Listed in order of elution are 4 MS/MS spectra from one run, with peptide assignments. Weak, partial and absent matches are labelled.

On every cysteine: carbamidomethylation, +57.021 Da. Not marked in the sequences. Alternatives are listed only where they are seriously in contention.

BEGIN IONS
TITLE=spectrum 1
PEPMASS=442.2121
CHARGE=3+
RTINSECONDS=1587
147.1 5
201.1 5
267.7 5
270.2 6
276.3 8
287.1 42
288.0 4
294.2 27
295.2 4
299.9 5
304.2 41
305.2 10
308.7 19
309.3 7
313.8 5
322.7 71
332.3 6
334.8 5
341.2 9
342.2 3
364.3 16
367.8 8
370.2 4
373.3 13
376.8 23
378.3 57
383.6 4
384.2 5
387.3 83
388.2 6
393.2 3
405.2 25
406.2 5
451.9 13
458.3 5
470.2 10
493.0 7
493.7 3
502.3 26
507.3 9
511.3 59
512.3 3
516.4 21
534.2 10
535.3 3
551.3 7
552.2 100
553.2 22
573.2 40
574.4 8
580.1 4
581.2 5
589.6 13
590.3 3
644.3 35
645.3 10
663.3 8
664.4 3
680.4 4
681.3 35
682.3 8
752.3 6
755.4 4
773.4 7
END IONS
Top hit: FRPGDAEQ[+0.9840]EFK - 0.75
Assignments: 147.1 y1+; 287.1 b5++; 294.2 y2+; 304.2 b2+; 322.7 b6++; 341.2 y5++; 373.3 a3+; 376.8 y6++; 378.3 b7-H2O++; 384.2 b3-NH3+; 387.3 b7++; 405.2 y3-H2O+; 451.9 b8++; 458.3 b4+; 502.3 y9-H2O++; 507.3 b9-H2O++; 511.3 y9++; 516.4 b9++; 534.2 y4-H2O+; 535.3 y4-H2O+ isotope; 552.2 y4+; 553.2 y4+ isotope; 573.2 b5+; 574.4 b5+ isotope; 589.6 y10++ or b10++; 644.3 b6+; 645.3 b6+ isotope; 663.3 y5-H2O+; 664.4 y5-H2O+ isotope; 681.3 y5+; 682.3 y5+ isotope; 752.3 y6+; 773.4 b7+

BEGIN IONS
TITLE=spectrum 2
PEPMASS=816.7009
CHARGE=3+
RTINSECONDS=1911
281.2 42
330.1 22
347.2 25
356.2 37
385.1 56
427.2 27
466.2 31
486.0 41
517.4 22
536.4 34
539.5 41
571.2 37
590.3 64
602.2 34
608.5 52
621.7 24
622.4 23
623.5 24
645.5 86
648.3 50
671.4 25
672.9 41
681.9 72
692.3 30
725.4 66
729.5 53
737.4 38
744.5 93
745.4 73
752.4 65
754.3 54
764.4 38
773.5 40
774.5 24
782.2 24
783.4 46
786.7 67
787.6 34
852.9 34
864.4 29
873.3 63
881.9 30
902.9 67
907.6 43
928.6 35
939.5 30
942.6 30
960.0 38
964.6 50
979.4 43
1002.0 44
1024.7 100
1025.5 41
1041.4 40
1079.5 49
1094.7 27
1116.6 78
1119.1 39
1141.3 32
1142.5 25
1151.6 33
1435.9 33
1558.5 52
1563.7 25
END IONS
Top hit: QDIAEEYEYQQSGYVDPNTAK - 0.90
Calculated mass: 2447.0765 Da
Explained intensity: 20%
Cleavages seen: 8 of 20
Order taken from the database: Q1-E6, Y7-Q10, Q11-S12, P17-A20
Assignments: 517.4 y10-H2O++; 590.3 y11++; 645.5 y6+; 744.5 y7+; 852.9 b14++; 881.9 y15++; 902.9 b15++; 907.6 y8+; 960.0 b16++; 964.6 y9+; 1151.6 b20++

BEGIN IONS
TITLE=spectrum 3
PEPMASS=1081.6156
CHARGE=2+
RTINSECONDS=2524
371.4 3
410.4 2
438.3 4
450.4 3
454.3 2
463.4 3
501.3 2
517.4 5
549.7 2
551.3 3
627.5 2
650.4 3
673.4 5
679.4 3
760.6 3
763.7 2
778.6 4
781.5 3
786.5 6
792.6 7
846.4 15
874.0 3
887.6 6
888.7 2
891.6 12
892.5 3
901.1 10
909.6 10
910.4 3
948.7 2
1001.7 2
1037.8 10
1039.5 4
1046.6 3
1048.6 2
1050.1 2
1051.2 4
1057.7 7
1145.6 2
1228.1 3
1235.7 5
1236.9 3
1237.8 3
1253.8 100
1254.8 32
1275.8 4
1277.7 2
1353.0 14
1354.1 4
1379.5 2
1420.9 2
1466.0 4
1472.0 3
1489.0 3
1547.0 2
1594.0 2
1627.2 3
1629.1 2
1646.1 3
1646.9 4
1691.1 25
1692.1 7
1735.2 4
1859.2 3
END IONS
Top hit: ETIQPQLVPVGLTLGVNVQ[+0.9840]R - 0.75; or ETIQPQLVPVGLTLGVN[+0.9840]VQR - 0.25
Assignments for the first candidate: 454.3 b4-H2O+; 517.4 y4+; 551.3 b5-H2O+; 673.4 y6+; 679.4 b6-H2O+; 786.5 y7+; 792.6 b7-H2O+; 846.4 y16++; 887.6 y8+; 888.7 y8+ isotope; 891.6 b8-H2O+; 901.1 y17-H2O++; 909.6 b8+; 910.4 b8+ isotope; 1057.7 y10+; 1235.7 y12-H2O+; 1236.9 y12-H2O+ isotope; 1253.8 y12+; 1254.8 y12+ isotope; 1275.8 b12+; 1353.0 y13+; 1354.1 y13+ isotope; 1466.0 y14+; 1472.0 b14-H2O+; 1547.0 b15+; 1594.0 y15+; 1629.1 b16-NH3+; 1646.1 b16+; 1691.1 y16+; 1692.1 y16+ isotope; 1859.2 b18+

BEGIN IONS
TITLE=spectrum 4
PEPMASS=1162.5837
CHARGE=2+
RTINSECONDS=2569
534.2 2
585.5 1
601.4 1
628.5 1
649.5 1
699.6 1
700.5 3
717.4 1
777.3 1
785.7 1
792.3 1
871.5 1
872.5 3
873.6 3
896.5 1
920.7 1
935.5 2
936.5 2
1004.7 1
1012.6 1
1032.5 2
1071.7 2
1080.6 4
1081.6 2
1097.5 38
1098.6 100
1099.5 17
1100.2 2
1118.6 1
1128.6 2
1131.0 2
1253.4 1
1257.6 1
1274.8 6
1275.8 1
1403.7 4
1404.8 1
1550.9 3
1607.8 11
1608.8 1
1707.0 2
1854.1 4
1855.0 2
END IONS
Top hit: VGNTVFVGFELPESAQN[+0.9840]IVM[+15.9949]R - 0.70; or VGNTVFVGFELPESAQ[+0.9840]NIVM[+15.9949]R - 0.15
Assignments for the first candidate: 700.5 b7-NH3+; 935.5 y8+; 1274.8 y11+; 1275.8 y11+ isotope; 1403.7 y12+; 1404.8 y12+ isotope; 1550.9 y13+; 1607.8 y14+; 1608.8 y14+ isotope; 1707.0 y15+; 1854.1 y16+; 1855.0 y16+ isotope

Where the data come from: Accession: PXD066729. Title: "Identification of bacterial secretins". The study identifies the proteins forming slime-secreting nozzle structures in gliding myxobacteria and cyanobacteria. Nozzle-enriched fractions from cell envelopes of Myxococcus xanthus and several filamentous cyanobacteria were purified by density gradients and analysed by mass spectrometry to identify PilQ/GspD family secretins. Cell envelopes isolated by mechanical breakage and differential centrifugation, Triton X-100 autolysis, ultracentrifugation, CsCl and sucrose gradients; nozzle-enriched fractions or SDS-PAGE bands trypsin-digested; label-free LC-MS/MS on Orbitrap Elite. Experimental condition: organism: Oscillatoria lutea; material: cell envelope. Proteins were digested with trypsin. Acquisition details: instrument LTQ Orbitrap Elite, fragmentation CID. MS2 resolution: low (0.5 m/z tolerance).